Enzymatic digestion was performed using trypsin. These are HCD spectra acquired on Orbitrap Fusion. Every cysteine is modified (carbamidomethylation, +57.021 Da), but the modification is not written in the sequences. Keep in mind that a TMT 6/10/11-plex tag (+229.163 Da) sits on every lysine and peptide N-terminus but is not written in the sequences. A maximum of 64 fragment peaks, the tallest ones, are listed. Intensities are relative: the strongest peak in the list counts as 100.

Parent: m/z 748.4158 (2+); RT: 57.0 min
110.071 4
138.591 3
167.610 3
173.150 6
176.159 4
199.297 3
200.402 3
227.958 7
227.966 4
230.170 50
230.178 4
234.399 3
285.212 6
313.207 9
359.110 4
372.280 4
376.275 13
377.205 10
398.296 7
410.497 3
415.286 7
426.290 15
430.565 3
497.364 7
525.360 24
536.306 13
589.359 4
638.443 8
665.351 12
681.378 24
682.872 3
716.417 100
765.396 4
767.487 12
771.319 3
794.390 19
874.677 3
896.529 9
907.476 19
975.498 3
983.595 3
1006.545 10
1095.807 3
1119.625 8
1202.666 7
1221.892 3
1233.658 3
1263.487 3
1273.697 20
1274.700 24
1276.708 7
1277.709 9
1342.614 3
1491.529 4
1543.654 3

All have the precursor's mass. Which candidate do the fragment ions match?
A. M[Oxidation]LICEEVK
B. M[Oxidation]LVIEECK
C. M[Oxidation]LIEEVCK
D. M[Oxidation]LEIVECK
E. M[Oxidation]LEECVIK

Option B. How many b and y ions does each candidate match? 4 for A, 9 for B, 5 for C, 6 for D and 4 for E.

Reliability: 0.99
Annotated peaks: 230.17 (intact tag), 376.28 (y1+), 377.21 (b1+), 426.29 (b2-CH4SO+), 525.36 (b3-CH4SO+), 536.31 (y2+), 589.36 (b3+), 638.44 (b4-CH4SO+), 665.35 (y3+), 716.42 (p-CH4SO++), 767.49 (b5-CH4SO+), 794.39 (y4+), 896.53 (b6-CH4SO+), 907.48 (y5+), 1006.55 (y6+), 1119.63 (y7+)